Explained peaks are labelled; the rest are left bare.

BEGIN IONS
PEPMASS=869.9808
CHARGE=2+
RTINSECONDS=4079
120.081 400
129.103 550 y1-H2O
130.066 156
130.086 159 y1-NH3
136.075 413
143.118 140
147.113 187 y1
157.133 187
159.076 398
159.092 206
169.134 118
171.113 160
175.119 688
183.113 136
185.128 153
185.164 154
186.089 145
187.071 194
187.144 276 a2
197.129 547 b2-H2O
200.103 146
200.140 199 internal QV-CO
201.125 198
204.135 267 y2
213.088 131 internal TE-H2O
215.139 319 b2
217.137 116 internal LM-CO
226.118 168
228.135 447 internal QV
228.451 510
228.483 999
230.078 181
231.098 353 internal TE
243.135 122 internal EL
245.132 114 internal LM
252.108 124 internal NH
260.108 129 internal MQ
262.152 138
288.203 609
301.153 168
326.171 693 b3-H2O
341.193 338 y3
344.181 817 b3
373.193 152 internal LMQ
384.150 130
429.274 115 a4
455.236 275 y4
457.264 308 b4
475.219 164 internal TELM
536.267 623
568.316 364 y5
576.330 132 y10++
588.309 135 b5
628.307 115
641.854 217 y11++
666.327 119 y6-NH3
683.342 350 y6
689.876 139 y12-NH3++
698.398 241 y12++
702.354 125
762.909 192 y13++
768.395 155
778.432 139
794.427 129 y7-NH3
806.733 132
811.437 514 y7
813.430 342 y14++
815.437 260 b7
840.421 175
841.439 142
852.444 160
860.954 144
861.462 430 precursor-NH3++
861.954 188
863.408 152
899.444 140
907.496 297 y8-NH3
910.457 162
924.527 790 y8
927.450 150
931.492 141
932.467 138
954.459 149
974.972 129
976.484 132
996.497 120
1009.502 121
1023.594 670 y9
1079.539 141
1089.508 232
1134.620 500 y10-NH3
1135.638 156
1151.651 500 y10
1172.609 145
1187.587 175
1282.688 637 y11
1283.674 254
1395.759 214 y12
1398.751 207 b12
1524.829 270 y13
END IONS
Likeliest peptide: ITELMQVLKDLNHGK
Certainty: 0.99
Calculated mass: 1737.9447 Da
Precursor error: +1.3 ppm
Source protein: ATP-binding cassette sub-family D member 3 (ABCD3, P28288)
Protein positions: 391-405
Protein's organism: Homo sapiens
Neutral mass: 1737.947 Da

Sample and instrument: Organism(s): Homo sapiens. Nuclear extracts (5 mg) immunoprecipitated with mNeonGreen-Trap magnetic agarose beads, on-bead trypsin/LysC digestion, C18 StageTip desalting; label-free nanoLC-MS/MS on Orbitrap Exploris 480. Experimental condition: strain: HEK-293T; material: nuclear extract; extract: mNeonGreen-Trap immunoprecipitation. Protease: trypsin. Measured on Orbitrap Exploris 480 (HCD).